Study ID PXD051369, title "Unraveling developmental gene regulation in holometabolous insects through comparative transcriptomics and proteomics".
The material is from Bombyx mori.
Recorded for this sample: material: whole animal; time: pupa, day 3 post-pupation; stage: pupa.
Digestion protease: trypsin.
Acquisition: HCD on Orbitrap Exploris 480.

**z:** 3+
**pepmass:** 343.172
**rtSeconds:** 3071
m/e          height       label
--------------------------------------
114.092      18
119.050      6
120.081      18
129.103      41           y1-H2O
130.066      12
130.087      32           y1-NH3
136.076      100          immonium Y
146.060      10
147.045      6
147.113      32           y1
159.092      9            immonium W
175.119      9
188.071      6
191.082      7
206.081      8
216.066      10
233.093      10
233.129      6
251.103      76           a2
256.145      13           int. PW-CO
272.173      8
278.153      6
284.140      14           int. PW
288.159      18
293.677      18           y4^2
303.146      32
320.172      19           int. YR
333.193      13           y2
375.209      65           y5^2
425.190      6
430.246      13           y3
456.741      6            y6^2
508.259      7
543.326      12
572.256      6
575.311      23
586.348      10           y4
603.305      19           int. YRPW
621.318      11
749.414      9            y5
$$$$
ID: DYYRPWK [secure, 99%]
Formula: C50H66N12O12
Monoisotopic mass: 1026.4923 Da
Explained intensity: 66%
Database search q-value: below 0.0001
Protein: Heat shock protein hsp20.1 (Hsp20.1, Q5R1P6)
Neutral mass: 1026.494 Da
Residues whose order the peaks leave open: none